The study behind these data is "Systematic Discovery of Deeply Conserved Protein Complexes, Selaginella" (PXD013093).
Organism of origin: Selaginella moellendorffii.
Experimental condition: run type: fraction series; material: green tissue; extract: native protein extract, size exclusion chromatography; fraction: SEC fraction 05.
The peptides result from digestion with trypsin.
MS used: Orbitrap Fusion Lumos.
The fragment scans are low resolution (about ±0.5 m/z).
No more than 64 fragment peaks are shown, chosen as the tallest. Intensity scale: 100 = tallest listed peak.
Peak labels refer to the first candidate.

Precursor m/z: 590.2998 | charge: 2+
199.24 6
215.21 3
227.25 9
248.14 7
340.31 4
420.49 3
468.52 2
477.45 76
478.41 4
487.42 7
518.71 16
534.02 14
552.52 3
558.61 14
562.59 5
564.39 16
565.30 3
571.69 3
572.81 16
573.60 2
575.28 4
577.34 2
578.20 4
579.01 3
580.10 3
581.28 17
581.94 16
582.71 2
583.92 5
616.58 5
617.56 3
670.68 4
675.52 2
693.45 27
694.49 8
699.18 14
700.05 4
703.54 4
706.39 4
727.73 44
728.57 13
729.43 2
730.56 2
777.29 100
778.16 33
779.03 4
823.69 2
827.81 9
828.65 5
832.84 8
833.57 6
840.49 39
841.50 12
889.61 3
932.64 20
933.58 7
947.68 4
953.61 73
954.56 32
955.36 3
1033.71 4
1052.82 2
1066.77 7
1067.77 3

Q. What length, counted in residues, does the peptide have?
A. 11 residues in total.

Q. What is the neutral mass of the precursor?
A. Computed: 1178.585 Da. Method: (m/z − 1.00728) × 2.

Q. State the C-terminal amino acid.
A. K, that is, lysine.

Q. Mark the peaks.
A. {"y2 +TK": 248.14, "y4 +GD": 420.49, "y5 +G": 477.45, "y6 +S": 564.39, "y7 +E": 693.45, "y8 +M(+15.99)": 840.49, "y9 +L": 953.61, "y10 +L": 1066.77, "y10^2": 534.02, "b2 +IL": 227.25, "b3 +L": 340.31, "b4 +M(+15.99)": 487.42, "b5 +E": 616.58, "b6 +S": 703.54, "b9 +GGD": 932.64, "b10 +T": 1033.71, "a2": 199.24, "precursor-H2O^2": 581.28, "y5 13C": 478.41, "y6 13C": 565.30, "b5 13C": 617.56, "y7 13C": 694.49, "y8 13C": 841.50, "b9 13C": 933.58, "y9 13C": 954.56, "y10 13C": 1067.77}

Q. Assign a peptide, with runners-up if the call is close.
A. {"ILLM(+15.99)ESGGDTK": 0.99}